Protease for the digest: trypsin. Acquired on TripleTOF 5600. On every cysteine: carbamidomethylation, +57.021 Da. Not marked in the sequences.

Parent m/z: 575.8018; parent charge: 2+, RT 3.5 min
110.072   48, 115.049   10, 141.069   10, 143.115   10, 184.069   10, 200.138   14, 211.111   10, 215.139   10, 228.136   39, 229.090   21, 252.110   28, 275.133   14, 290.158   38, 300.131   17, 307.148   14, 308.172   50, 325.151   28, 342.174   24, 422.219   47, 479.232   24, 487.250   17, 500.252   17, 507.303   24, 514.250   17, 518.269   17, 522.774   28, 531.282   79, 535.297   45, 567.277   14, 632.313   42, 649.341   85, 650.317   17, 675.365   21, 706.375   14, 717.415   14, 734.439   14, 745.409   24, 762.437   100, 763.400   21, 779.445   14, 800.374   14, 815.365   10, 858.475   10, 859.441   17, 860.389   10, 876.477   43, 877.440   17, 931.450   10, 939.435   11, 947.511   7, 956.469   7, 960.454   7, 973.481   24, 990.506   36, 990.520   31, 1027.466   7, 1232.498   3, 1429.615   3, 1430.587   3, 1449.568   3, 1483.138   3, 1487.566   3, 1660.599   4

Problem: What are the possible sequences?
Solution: {"GIHNLNLNNAA": "99%"}

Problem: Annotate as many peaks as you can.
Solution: 110.072 -> imm(H), 200.138 -> int. NL-CO, 228.136 -> int. NL, 252.110 -> int. HN, 275.133 -> y3, 290.158 -> b3-H2O, 300.131 -> int. NNA, 308.172 -> b3, 422.219 -> b4, 487.250 -> b9-NH3(2+), 507.303 -> a5, 518.269 -> b5-NH3, 522.774 -> b10-NH3(2+), 531.282 -> b10(2+), 535.297 -> b5, 632.313 -> b6-NH3, 649.341 -> b6, 745.409 -> b7-NH3, 762.437 -> b7, 858.475 -> b8-H2O, 859.441 -> b8-NH3, 876.477 -> b8, 973.481 -> b9-NH3, 990.506 -> b9

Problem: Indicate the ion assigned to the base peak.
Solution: That's b7 at m/z 762.437, in other words the first 7 residues (GIHNLNL), charge 1+.

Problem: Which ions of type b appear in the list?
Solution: b3, b4, b5, b6, b7, b8, b9 and b10.

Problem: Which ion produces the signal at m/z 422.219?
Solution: The peak at m/z 422.219 belongs to b4, i.e. the first 4 residues (GIHN), charge 1+.